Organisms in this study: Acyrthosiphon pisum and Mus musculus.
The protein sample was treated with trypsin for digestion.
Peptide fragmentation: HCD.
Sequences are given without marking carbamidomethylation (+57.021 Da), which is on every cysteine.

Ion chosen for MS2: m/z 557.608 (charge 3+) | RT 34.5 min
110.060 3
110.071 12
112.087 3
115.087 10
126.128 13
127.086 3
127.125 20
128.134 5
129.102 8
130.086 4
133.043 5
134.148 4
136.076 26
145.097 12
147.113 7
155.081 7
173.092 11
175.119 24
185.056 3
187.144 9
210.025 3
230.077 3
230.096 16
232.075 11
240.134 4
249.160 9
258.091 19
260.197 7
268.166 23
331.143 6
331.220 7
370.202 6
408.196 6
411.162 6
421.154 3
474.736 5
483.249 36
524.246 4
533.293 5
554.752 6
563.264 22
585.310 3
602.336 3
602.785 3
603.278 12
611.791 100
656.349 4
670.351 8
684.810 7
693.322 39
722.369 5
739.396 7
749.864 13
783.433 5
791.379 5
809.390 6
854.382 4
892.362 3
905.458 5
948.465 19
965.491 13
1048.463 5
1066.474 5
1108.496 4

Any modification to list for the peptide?
No, none to report.

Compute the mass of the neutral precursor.
Taking the proton mass 1.00728 off the m/z and then multiplying by 3 gives 1669.802 Da.

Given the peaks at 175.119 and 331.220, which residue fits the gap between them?
The residue matching the gap of 156.101 is arginine (R), residue mass 156.101.

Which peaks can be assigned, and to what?
110.07 [immonium H] | 112.09 [immonium R-17] | 133.04 [immonium C(cam)] | 136.08 [immonium Y] | 145.10 [a2] | 155.08 [b2-18] | 173.09 [b2] | 175.12 [y1] | 230.10 [PC-28 internal] | 258.09 [PC internal] | 268.17 [b3-18] | 331.22 [y2] | 370.20 [y6^2] | 421.15 [YPC internal] | 474.74 [y8-17^2] | 483.25 [y8^2] | 554.75 [y9-17^2] | 563.26 [y9^2] | 585.31 [y5-17] | 602.34 [y5] | 602.79 [y10-18^2] | 603.28 [y10-17^2] | 611.79 [y10^2] | 684.81 [y11-17^2] | 693.32 [y11^2] | 722.37 [y6-17] | 739.40 [y6] | 749.86 [y12^2] | 791.38 [y13-18^2] | 948.47 [y8-17] | 965.49 [y8] | 1108.50 [y9-17]

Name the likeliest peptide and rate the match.
ATIYPCPEHAAERR, probability 99%